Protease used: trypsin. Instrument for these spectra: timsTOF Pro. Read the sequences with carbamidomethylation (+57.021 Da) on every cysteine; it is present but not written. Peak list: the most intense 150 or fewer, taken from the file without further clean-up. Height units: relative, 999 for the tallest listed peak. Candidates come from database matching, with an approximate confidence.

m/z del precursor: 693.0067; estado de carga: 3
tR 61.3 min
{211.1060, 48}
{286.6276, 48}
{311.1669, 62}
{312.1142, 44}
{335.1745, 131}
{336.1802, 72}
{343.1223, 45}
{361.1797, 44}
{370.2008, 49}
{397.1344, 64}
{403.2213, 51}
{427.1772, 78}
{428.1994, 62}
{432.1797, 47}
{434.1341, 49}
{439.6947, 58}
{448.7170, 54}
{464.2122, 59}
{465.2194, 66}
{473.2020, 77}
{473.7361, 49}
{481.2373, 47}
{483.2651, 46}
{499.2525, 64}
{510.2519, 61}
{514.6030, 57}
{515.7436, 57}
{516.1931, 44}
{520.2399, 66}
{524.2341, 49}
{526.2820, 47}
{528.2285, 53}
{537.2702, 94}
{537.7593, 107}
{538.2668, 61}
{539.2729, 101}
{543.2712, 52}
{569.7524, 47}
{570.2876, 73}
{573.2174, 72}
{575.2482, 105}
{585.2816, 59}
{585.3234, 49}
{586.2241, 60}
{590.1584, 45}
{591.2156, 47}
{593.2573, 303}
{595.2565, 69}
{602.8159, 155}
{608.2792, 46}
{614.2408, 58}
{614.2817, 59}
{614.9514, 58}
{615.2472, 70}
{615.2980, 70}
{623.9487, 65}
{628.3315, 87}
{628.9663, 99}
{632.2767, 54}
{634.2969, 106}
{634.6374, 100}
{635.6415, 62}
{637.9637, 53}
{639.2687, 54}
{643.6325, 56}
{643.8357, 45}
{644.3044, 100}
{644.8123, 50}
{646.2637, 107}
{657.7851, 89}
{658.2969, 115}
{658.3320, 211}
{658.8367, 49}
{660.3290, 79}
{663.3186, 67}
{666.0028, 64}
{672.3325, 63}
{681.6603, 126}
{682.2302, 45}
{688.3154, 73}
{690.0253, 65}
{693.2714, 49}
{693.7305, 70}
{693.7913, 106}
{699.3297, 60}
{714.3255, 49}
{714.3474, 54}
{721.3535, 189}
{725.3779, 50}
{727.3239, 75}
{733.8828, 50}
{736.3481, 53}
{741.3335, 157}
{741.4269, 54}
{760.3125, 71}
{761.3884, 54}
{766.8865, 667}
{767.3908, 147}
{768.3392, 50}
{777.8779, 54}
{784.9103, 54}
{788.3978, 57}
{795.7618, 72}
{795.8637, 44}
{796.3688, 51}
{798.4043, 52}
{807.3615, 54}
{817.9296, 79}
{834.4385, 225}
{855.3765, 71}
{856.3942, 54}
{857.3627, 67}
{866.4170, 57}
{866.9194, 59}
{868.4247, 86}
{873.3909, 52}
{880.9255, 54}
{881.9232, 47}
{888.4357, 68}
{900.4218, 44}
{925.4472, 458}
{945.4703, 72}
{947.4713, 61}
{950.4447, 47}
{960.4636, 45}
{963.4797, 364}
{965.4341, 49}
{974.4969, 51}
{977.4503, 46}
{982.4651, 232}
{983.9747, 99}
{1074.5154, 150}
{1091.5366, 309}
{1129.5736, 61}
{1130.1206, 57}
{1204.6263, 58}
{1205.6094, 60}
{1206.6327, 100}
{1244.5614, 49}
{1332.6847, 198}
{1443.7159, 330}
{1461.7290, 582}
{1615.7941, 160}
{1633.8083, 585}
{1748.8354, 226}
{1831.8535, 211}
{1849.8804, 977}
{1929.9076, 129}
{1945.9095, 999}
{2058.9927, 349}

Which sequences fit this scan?
1. LNTDTAEQLQELKEEMGK 99%

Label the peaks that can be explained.
1945.9095  y17-H2O
1849.8804  y16
766.8865  y13++
1633.8083  y14
1461.7290  y12
925.4472  y16++
963.4797  y8
1443.7159  y12-H2O
1091.5366  y9
593.2573  y5
982.4651  y17++
1748.8354  y15
834.4385  y7
658.3320  y11-NH3++
1332.6847  y11
721.3535  y6
1615.7941  y14-H2O
602.8159  y10++
1074.5154  y9-NH3
767.3908  y13++ isotope
335.1745  y3
537.7593  y9-NH3++
575.2482  y5-H2O
537.2702  y9-H2O++
427.1772  b4-NH3
727.3239  b7-H2O
945.4703  y8-H2O
855.3765  b8-H2O
499.2525  internal EQLQ
311.1669  b3-H2O
464.2122  y4
866.9194  y15-NH3++ isotope
1204.6263  y10
866.4170  y15-NH3++
528.2285  b5-NH3
798.4043  b14-H2O++
873.3909  b8
733.8828  b13-H2O++
473.7361  y8-NH3++
658.8367  y11-NH3++ isotope
211.1060  b2-NH3
361.1797  y6++

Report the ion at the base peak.
Ion: y17-H2O. m/z: 1945.9095. Corresponds to the last 17 residues (NTDTAEQLQELKEEMGK), charge 1+ after loss of water.

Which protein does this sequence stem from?
Si:ch211-194m7.5 (A0A8C7VWP9, Oncorhynchus mykiss), residues 126 to 143 (other genes whose proteins hold it: 1).

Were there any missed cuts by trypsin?
1 in total, after K13.

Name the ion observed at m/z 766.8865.
At m/z 766.8865: y13++, corresponding to the last 13 residues (AEQLQELKEEMGK), charge 2+.